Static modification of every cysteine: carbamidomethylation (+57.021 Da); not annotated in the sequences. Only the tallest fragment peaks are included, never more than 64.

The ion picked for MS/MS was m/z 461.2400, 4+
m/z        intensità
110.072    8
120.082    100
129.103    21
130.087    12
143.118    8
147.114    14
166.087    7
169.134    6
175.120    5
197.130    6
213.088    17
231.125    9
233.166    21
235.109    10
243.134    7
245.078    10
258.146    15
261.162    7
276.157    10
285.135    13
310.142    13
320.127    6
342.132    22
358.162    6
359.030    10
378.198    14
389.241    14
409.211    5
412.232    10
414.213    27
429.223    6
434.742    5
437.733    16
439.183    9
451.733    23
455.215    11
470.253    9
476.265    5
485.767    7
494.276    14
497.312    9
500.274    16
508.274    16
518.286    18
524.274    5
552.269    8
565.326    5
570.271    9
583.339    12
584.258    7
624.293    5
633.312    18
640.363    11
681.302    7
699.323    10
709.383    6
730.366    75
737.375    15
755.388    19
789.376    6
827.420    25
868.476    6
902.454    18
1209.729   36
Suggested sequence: GKHFIGDFLPPDELEK
Reliability: highly likely, 90%
Monoisotopic mass: 1840.9359 Da; From protein: SURP and G-patch domain-containing protein 1 (SUGP1, Q8IWZ8); Position in protein: 521-536; Protein's organism: Homo sapiens; Residues whose order the peaks leave open: G1-F4
Peak labels: Imm-H 110.07, Imm-F 120.08, y1-H2O 129.10, y1-NH3 130.09, y1 147.11, int(PD) 213.09, int(FI-CO) 233.17, int(EL) 243.13, int(DE) 245.08, y2-H2O 258.15, int(FI) 261.16, y2 276.16, int(HF) 285.14, int(PPD) 310.14, int(GDF) 320.13, int(PDE) 342.13, int(DEL) 358.16, b7²⁺ 378.20, y3 389.24, y7²⁺ 414.21, int(PPDE) 439.18, b8²⁺ 451.73, int(PDEL) 455.22, b4 470.25, y4-H2O 500.27, b9²⁺ 508.27, y4 518.29, int(PPDEL) 552.27, b5-H2O 565.33, b5 583.34, int(PDELE) 584.26, y5 633.31, b6 640.36, y6 730.37, b7-H2O 737.38, b7 755.39, y7 827.42, b8 902.45

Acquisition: Biological source: Homo sapiens. Protease used: trypsin. Fragmentation: HCD.